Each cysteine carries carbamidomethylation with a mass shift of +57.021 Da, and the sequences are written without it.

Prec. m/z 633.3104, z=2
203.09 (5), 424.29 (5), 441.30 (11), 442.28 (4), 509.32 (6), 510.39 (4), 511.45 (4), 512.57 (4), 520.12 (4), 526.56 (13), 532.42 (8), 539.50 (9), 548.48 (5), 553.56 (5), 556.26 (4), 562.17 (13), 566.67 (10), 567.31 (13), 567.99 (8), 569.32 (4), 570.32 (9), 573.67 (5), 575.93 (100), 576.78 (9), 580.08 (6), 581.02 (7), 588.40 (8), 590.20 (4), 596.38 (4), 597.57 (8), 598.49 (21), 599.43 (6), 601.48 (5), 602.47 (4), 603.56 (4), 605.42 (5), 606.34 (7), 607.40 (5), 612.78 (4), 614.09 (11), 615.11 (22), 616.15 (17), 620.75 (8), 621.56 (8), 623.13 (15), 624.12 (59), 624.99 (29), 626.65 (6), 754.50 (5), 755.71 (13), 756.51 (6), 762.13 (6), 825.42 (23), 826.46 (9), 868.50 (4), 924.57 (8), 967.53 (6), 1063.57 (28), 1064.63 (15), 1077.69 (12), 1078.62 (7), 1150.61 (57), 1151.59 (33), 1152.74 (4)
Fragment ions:
* 203.09 = y2
* 825.42 = y8
* 924.57 = y9
* 562.17 = y11++
* 441.30 = b5
* 1063.57 = b11
* 1150.61 = b12
* 575.93 = b12++
* 424.29 = b5-NH3
* 624.12 = precursor-H2O++
* 442.28 = b5 isotope
* 826.46 = y8 isotope
* 1064.63 = b11 isotope
* 1151.59 = b12 isotope
Assignment: AAAQVPHTDTASP, very strong, 99%
PTMs: none
Molecular formula: C53H84N16O20
Calculated monoisotopic mass: 1264.6048 Da
Error: +1.2 ppm
Share of listed intensity explained: 48%
Protein match: Hypothetical_protein_-_conserved (LINF_360070400, A0A6L0XT82)
Location: 319-331
Neutral mass: 1264.606 Da

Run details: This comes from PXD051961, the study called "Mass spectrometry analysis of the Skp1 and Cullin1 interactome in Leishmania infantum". The sample originates from Leishmania infantum. Recorded for this sample: material: promastigote cells; genotype: parental Cas9 T7 (untagged control); treatment: anti-myc pull-down, no bait (control); extract: anti-myc immunoprecipitate, on-bead tryptic digest. The peptides come from proteins digested with trypsin. The mass spectrometer used was LTQ Orbitrap Velos, with CID as the fragmentation method. Low-resolution MS/MS; allow 0.5 m/z on fragment masses.